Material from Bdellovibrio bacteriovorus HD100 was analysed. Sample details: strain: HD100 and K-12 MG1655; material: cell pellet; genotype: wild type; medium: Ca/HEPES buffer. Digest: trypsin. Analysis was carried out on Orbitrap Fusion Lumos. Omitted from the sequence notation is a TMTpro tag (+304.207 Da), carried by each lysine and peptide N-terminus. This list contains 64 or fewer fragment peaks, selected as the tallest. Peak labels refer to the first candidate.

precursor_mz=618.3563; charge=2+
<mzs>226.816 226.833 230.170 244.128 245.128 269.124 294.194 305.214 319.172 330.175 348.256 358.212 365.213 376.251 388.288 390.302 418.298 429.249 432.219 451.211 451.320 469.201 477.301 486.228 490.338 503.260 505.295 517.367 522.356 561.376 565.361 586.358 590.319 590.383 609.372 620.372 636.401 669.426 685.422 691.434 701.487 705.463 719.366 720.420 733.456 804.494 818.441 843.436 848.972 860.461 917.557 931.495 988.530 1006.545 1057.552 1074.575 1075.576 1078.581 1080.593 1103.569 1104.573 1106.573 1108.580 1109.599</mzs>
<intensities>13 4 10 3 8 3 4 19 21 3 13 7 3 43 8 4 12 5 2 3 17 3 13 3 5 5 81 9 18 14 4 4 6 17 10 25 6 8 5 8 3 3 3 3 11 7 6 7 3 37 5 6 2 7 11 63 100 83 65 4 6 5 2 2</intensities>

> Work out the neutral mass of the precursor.
1234.698 Da [(m/z − 1.00728) × 2].

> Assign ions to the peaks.
m/z 305.214: whole tag
m/z 348.256: a1
m/z 376.251: b1
m/z 432.219: y3
m/z 486.228: y4-NH3
m/z 503.260: y4
m/z 620.372: b3
m/z 705.463: a4
m/z 733.456: b4
m/z 804.494: b5
m/z 843.436: y7-NH3
m/z 860.461: y7

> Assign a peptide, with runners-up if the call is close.
APFIAQER [98%]

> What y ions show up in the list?
y3, y4 and y7.

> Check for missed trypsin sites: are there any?
Count: 0.

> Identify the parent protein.
Octaprenyl diphosphate synthase (ispB, Q6MQB9), residues 171 to 178.